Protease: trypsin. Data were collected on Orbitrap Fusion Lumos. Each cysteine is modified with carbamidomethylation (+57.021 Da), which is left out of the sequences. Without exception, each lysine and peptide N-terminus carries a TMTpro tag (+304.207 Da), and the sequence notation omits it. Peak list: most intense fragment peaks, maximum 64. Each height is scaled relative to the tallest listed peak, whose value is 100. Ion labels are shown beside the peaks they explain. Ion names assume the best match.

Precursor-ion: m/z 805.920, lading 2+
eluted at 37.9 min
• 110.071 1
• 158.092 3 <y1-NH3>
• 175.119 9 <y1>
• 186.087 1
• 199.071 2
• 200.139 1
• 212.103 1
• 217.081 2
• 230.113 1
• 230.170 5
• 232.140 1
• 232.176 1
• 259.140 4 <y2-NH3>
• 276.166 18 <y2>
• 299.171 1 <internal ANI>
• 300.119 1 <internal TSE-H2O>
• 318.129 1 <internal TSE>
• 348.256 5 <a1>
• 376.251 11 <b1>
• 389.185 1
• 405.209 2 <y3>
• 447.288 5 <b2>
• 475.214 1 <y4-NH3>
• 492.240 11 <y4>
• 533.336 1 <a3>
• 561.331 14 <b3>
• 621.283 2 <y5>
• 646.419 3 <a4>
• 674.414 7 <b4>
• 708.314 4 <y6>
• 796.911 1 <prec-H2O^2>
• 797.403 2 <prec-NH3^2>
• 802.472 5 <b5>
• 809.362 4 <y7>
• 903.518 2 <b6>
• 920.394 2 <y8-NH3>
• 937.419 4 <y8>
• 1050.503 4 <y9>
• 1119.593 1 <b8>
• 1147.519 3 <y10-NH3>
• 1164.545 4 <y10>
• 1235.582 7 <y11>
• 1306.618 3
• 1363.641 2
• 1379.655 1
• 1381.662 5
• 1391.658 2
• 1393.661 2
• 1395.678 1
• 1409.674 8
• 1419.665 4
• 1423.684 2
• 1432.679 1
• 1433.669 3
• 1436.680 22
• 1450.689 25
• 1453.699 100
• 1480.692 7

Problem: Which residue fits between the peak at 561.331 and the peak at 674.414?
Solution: The observed gap, 113.083, agrees with the residue mass of leucine or isoleucine (L/I), 113.084.

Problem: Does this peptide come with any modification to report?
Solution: No, none to report.

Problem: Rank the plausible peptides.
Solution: AANIQTSESETR - almost certain, 99%

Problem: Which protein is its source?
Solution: Pleckstrin homology domain-containing family H member 2 (Plekhh2, Q8C115), residues 72 to 83.

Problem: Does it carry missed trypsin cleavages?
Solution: No.

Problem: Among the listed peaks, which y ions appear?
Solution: y1, y2, y3, y4, y5, y6, y7, y8, y9, y10 and y11.